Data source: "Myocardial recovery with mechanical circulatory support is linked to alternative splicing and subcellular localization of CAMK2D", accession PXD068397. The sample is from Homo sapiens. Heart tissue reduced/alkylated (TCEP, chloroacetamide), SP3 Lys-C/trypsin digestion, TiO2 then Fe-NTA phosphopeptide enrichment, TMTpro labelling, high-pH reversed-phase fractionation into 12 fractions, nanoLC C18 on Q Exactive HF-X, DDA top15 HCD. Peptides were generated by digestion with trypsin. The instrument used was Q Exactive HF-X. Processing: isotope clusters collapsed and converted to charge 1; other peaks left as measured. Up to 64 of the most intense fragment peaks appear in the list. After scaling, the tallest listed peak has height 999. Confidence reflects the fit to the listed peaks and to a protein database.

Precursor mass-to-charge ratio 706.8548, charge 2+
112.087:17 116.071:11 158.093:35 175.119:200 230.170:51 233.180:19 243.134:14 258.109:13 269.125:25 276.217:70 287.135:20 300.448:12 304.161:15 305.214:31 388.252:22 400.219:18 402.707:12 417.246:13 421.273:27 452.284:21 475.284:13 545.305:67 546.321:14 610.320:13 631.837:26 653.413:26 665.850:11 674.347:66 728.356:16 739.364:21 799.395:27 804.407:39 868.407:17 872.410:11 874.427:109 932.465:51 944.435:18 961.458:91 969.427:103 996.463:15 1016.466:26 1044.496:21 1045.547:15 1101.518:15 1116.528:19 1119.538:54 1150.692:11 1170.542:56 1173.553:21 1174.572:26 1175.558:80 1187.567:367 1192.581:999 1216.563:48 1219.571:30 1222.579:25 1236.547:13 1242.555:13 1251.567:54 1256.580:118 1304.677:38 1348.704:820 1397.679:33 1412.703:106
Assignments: y1 +R 175.12; y2 +E 304.16; y3 +L 417.25; y4 +Q 545.31; y5 +E 674.35; y7 +AE 874.43; y8 +S 961.46; b3 +[+304.2071]-M[+15.9949]SA 610.32; b4 +E 739.36; b5 +E 868.41; b6 +Q 996.46; y1-NH3 158.09; y2-NH3 287.14; y3-NH3 400.22; y8-NH3 944.44; b2-CH4SO 475.28; b3-CH4SO 546.32; b5-CH4SO 804.41; b6-CH4SO 932.47; b7-CH4SO 1045.55; prec 1412.70; imm(R-NH3) 112.09; intact tag 305.21
Match: [+304.2071]-M[+15.9949]SAEEQLER
Estimated confidence: 99%
Mods: a TMTpro tag on the N-terminus and oxidation on M1; Calculated monoisotopic mass: 1411.6938 Da; Share of listed intensity explained: 23%; Bond coverage: 8 of 8; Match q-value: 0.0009; Protein's organism: Homo sapiens; Residues whose order the peaks leave open: none